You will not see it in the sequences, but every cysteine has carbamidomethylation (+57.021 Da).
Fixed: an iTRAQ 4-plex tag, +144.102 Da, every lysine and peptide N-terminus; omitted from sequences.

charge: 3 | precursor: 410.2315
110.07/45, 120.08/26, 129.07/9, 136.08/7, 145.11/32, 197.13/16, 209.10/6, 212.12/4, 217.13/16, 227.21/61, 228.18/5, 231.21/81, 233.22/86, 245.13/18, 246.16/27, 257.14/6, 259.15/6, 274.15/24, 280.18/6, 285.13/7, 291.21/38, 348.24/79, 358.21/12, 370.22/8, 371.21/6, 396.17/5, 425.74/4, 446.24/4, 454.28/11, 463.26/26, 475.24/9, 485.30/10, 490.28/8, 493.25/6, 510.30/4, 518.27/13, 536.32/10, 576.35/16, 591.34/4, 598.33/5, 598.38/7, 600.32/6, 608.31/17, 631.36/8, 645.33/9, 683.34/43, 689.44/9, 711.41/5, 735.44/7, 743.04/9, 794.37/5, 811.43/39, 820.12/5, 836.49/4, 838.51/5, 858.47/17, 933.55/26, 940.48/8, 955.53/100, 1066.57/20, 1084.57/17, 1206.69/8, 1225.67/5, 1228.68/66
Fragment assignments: 955.53 y7; 348.24 y2; 1228.68 prec; 291.21 y1; 145.11 whole tag; 246.16 a1; 120.08 immonium F; 274.15 b1; 858.47 y6; 608.31 internal PFLID(na); 518.27 b3; 358.21 internal PFL; 631.36 b4; 490.28 a3; 371.21 b2; 711.41 y5; 598.33 y4
Proposed sequence: EPFLIDGK with a sodium ion in place of a proton (+21.982 Da) (unlocalised)
Probability correct: 0.90
Lower-ranked matches: none

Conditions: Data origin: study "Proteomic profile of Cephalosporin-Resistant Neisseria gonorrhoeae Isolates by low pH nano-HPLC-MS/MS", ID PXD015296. Derived from Neisseria gonorrhoeae. The study compares the whole-cell proteomes of three extended-spectrum cephalosporin-resistant Neisseria gonorrhoeae clinical isolates with the susceptible reference strain ATCC 49226 to explore resistance mechanisms. All four strains were labelled with iTRAQ 4plex, mixed, and fractionated by high-pH reversed-phase chromatography before low-pH nano-LC-MS/MS. The proteins underwent trypsin digestion. These spectra were measured on Q Exactive.